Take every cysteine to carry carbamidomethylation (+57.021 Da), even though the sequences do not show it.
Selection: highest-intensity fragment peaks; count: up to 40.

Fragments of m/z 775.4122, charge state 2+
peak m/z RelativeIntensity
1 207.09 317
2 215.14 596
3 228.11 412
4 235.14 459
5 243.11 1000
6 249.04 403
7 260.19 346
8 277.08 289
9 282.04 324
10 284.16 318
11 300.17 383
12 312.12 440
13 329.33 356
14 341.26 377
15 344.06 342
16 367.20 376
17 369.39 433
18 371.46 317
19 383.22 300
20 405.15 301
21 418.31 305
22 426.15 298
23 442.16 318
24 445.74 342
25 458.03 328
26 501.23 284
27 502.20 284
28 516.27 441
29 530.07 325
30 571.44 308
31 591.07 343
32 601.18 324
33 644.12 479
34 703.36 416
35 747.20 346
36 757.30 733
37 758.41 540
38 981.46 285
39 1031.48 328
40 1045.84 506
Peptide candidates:
- LEFETNIDGLASIK (90%)
Modified residues: none; Monoisotopic mass: 1548.8035 Da; Intensity explained: 24%; Bonds covered: 5 of 13; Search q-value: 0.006; Protein: Cell division protein FtsZ (ftsZ, P17865); Taxon: Bacillus subtilis
Interpreted peaks: 260.19 (y2), 418.31 (y4), 703.36 (y7), 1031.48 (y10), 516.27 (y10 2+), 243.11 (b2), 501.23 (b4-H2O), 215.14 (a2)

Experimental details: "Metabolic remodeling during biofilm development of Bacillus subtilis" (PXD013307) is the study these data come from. The sample analysed here came from Bacillus subtilis subsp. subtilis NCIB 3610 = ATCC 6051 = DSM 10. Recorded for this sample: strain: NCIB 3610; material: pellicle biofilm cells; time: 32 h. The protease here was trypsin. Which fragmentation method? HCD. Expect fragment mass errors of up to 0.5 m/z.